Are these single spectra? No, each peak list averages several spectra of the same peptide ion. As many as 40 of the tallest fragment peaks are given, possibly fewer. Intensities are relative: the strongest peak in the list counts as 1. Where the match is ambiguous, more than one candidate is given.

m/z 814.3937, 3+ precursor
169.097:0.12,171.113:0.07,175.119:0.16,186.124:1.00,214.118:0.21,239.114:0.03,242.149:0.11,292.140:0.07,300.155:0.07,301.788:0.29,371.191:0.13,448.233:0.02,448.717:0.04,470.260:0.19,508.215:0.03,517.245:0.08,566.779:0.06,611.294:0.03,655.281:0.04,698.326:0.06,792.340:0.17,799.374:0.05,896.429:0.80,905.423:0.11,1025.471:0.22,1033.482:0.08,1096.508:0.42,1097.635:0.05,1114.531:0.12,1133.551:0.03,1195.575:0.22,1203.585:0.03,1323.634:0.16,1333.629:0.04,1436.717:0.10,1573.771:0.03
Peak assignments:
175.119  y1
448.233  y3
611.294  y4
698.326  y5
799.374  y6
896.429  y7
448.717  y7^2+
1025.471  y8
1096.508  y9
1195.575  y10
1323.634  y11
1436.717  y12
1573.771  y13
1114.531  y19^2+
214.118  b2
186.124  a2
171.113  int VA
242.149  int LQ
292.140  int PGH
300.155  int VAE
508.215  int PGHSE
655.281  int PGHSEF
Putative peptide: NVPGHSEFHLQVAEPTSYLC[+57.0215]R, near certain
Modifications: carbamidomethylation on C20 | Theoretical neutral mass: 2440.1594 Da | Cleavages seen: 13 of 20 | Protein: Pyrimidine/purine nucleoside phosphorylase (ppnP, P0C037) | Location: 72-92

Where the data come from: Origin (species): Escherichia coli. Fragmented by HCD.